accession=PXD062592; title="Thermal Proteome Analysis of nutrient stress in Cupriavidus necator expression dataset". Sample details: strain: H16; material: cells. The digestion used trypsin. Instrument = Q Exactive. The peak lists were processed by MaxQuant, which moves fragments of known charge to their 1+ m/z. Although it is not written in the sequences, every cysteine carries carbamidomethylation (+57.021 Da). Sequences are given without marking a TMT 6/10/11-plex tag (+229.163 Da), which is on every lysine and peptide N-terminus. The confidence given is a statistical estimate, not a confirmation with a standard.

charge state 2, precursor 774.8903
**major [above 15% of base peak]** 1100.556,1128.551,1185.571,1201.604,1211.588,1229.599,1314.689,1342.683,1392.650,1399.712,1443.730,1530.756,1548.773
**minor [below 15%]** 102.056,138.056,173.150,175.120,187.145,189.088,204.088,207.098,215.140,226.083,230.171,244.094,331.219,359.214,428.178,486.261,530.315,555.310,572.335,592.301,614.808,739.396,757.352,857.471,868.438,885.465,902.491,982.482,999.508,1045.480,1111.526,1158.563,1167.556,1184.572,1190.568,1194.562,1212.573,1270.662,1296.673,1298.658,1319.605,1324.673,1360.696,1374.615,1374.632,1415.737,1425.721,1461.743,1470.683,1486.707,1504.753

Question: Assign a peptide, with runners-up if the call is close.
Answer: EGRPSENETLTS
Confidence: firm
Also possible: n/a

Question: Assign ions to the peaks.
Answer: Imm-E (102.06) | int. TL-CO (187.15) | y2-H2O (189.09) | y2 (207.10) | int. TL (215.14) | int. EN-H2O (226.08) | tag ion (230.17) | int. EN (244.09) | a1 (331.22) | b1 (359.21) | int. PSEN (428.18) | b3-NH3 (555.31) | b3 (572.34) | b5-NH3 (739.40) | a6 (857.47) | b6-NH3 (868.44) | b6 (885.47) | b7-NH3 (982.48) | b7 (999.51) | a8 (1100.56) | b8-NH3 (1111.53) | b8 (1128.55) | y11 (1190.57) | a9 (1201.60) | b9-H2O (1211.59) | b9-NH3 (1212.57) | b9 (1229.60) | a10 (1314.69) | b10-H2O (1324.67) | b10 (1342.68) | a11 (1415.74) | b11-H2O (1425.72) | b11 (1443.73) | precursor (1548.77)

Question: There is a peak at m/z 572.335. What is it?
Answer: That's b3 at m/z 572.335, in other words the first 3 residues (EGR), charge 1+.